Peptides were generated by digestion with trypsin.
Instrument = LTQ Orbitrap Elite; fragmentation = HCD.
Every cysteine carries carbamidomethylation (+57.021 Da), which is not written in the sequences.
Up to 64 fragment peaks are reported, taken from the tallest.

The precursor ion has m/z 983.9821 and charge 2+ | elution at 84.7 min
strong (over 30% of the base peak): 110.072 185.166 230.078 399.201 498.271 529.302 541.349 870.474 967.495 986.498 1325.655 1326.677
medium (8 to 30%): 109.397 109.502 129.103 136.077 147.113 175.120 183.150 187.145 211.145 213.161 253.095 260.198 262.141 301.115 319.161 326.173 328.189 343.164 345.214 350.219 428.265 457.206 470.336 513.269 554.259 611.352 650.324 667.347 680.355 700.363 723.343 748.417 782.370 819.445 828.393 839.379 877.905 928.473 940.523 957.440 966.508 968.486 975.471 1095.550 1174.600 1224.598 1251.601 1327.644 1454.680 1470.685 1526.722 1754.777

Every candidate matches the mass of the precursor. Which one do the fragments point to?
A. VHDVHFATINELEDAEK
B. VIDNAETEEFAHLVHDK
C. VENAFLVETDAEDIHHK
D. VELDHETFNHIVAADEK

B

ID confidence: 99%
Fragment matches:
- imm(H), 110.072
- y1-H2O, 129.103
- y1, 147.113
- a2, 185.166
- b2, 213.161
- y2, 262.141
- internal DNA, 301.115
- b3, 328.189
- internal IDN, 343.164
- internal HLV, 350.219
- y3, 399.201
- y4, 498.271
- b5, 513.269
- y5, 611.352
- y6, 748.417
- y7, 819.445
- y15^2, 877.905
- y8, 966.508
- precursor-NH3^2, 975.471
- y9, 1095.550
- y10, 1224.598
- y11, 1325.655
- y12, 1454.680
- y15, 1754.777